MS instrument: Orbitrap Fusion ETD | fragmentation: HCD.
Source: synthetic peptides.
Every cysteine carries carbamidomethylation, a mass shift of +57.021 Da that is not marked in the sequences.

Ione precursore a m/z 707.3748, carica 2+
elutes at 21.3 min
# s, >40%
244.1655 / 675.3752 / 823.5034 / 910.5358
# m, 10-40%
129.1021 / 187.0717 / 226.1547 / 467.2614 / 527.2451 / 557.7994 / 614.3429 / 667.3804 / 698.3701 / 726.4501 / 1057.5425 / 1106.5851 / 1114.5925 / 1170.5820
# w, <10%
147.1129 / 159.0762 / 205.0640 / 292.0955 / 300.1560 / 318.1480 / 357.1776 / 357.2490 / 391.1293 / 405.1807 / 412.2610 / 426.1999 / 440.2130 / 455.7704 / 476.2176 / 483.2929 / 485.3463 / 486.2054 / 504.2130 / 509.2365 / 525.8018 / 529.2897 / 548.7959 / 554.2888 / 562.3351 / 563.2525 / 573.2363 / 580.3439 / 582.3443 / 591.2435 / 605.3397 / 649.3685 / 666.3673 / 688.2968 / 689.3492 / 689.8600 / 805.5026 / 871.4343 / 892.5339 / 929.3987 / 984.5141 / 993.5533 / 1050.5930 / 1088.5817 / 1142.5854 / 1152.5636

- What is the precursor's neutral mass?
  1412.735 Da [(m/z − 1.00728) × 2].

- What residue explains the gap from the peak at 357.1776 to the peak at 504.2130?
  Observed difference: 147.0354. Matching residue: methionine (M) with oxidation. Residue mass: 147.0354.

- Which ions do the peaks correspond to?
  [(129.10, "y1-H2O+"), (147.11, "y1+"), (159.08, "a2+"), (187.07, "b2+"), (205.06, "internal GM[Oxidation]"), (226.15, "y2-H2O+"), (244.17, "y2+"), (292.10, "internal GM[Oxidation]S"), (300.16, "b3+"), (318.15, "internal LGM[Oxidation]"), (357.18, "b4+"), (357.25, "y3+"), (405.18, "internal LGM[Oxidation]S"), (440.21, "b5-CH4SO+"), (455.77, "y9++"), (467.26, "internal PPGSK"), (476.22, "a5+"), (483.29, "internal PGSKI"), (485.35, "y4+"), (486.21, "b5-H2O+"), (504.21, "b5+"), (525.80, "y11-CH4SO++"), (527.25, "b6-CH4SO+"), (529.29, "y10++"), (548.80, "y11-H2O++"), (557.80, "y11++"), (563.25, "a6+"), (573.24, "b6-H2O+"), (580.34, "internal PPGSKI"), (582.34, "y12-CH4SO++"), (591.24, "b6+"), (605.34, "y12-H2O++"), (614.34, "y12++"), (675.38, "parent-CH4SO++"), (688.30, "b7+"), (698.37, "parent-H2O++"), (726.45, "y7+"), (823.50, "y8+"), (892.53, "y9-H2O+"), (910.54, "y9+"), (929.40, "b10+"), (1050.59, "y11-CH4SO+"), (1106.59, "b12-CH4SO+"), (1114.59, "y11+"), (1142.59, "a12+"), (1152.56, "b12-H2O+"), (1170.58, "b12+")]

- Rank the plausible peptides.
  GELGM[Oxidation]SPPGSKIPK
Conf.: almost certain, 99%
Alternatives: none close

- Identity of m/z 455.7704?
  m/z 455.7704 is assigned as y9++, that is, the last 9 residues (SPPGSKIPK), charge 2+.

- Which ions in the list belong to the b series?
  b2, b3, b4, b5, b6, b7, b10 and b12.